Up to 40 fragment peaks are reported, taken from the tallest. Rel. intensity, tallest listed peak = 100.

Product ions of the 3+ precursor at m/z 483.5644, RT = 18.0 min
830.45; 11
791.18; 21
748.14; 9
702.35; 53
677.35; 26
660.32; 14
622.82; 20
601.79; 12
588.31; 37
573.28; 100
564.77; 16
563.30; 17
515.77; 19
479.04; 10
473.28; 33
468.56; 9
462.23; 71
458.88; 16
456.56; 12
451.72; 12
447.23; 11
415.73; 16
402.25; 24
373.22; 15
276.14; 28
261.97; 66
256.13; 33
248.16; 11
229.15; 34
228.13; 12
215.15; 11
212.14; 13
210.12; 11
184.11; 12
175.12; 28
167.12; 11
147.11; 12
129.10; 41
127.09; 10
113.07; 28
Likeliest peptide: (cam)-M(ox)VDAEKNDANIR
ID confidence: fairly high
Modified residues: carbamidomethylation on the N-terminus and oxidation on M1 | Formula: C57H97N19O23S | Theoretical neutral mass: 1447.6725 Da | Mass error: -0.8 ppm | Explained intensity: 50% | Backbone bonds with an ion: 9 of 11 | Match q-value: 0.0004 | From protein: Condensin complex subunit 1 (dpy-28, Q9U2M1) | Position in protein: 1055-1066 | Protein's organism: Caenorhabditis elegans | Observed mass: 1447.671 Da
Fragment annotation:
830.45; 11 "y7"
791.18; 21 "unassigned"
748.14; 9 "unassigned"
702.35; 53 "y6"
677.35; 26 "unassigned"
660.32; 14 "unassigned"
622.82; 20 "y11++"
601.79; 12 "unassigned"
588.31; 37 "y5"
573.28; 100 "y10++"
564.77; 16 "y10-NH3++"
563.30; 17 "unassigned"
515.77; 19 "y9++"
479.04; 10 "unassigned"
473.28; 33 "y4"
468.56; 9 "unassigned"
462.23; 71 "precursor-CH4SO+++"
458.88; 16 "unassigned"
456.56; 12 "unassigned"
451.72; 12 "unassigned"
447.23; 11 "unassigned"
415.73; 16 "y7++"
402.25; 24 "y3"
373.22; 15 "unassigned"
276.14; 28 "a2"
261.97; 66 "unassigned"
256.13; 33 "unassigned"
248.16; 11 "unassigned"
229.15; 34 "unassigned"
228.13; 12 "int(NI)"
215.15; 11 "unassigned"
212.14; 13 "unassigned"
210.12; 11 "unassigned"
184.11; 12 "unassigned"
175.12; 28 "y1"
167.12; 11 "unassigned"
147.11; 12 "unassigned"
129.10; 41 "unassigned"
127.09; 10 "unassigned"
113.07; 28 "unassigned"

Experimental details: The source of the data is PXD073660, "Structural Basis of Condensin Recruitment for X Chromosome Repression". This one is from Caenorhabditis elegans. Conditions of this sample: treatment: BS3 cross-linking; dose: 0.5 mM BS3; extract: in-gel trypsin digest of cross-linked bands. Protein digestion was performed with trypsin. Instrument = Orbitrap Ascend.